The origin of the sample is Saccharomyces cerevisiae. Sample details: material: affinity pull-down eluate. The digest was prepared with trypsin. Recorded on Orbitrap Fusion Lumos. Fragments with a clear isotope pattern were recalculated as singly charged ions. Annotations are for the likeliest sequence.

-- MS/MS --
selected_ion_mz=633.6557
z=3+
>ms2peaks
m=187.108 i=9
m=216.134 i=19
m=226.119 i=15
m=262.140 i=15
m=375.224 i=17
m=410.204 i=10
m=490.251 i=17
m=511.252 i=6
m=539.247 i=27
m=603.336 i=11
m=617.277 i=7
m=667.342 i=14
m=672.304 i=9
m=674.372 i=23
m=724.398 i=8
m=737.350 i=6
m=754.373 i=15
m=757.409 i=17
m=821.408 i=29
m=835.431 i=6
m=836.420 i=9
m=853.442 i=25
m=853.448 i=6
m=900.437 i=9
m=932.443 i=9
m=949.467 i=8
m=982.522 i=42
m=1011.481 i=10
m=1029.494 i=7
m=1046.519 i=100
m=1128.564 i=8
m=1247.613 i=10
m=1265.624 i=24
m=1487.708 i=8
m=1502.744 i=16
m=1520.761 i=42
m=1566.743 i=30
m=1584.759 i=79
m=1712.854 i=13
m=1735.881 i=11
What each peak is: 262.140 y2 +DK, 375.224 y3 +L, 490.251 y4 +D, 603.336 y5 +L, 674.372 y6 +A, 821.408 y7 +M(+15.99), 949.467 y8 +Q, 1046.519 y9 +P, 1487.708 y13, 1584.759 y14 +P, 1712.854 y15 +K, 187.108 b2 +VS, 724.398 b7, 853.442 b8 +E, 757.409 y7-CH4SO, 932.443 y8-NH3, 982.522 y9-CH4SO, 1029.494 y9-NH3, 1520.761 y14-CH4SO, 1566.743 y14-H2O, 1735.881 y16-CH4SO, 835.431 b8-H2O, 836.420 b8-NH3, 216.134 internal-SK, 226.119 internal-PQ, 410.204 internal-PPTN, 539.247 internal-PPTNE, 672.304 internal-PQM(+15.99)ALD
Possible sequences:
1. VSKPPTNEPQM(+15.99)ALDLDK - 99%
Molecular formula: C81H135N21O29S | Calculated monoisotopic mass: 1897.9455 Da | Intensity explained: 82% | Bonds covered: 12 of 16 | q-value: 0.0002 | Order taken from the database: V1-S2, P5-N7, D16-K17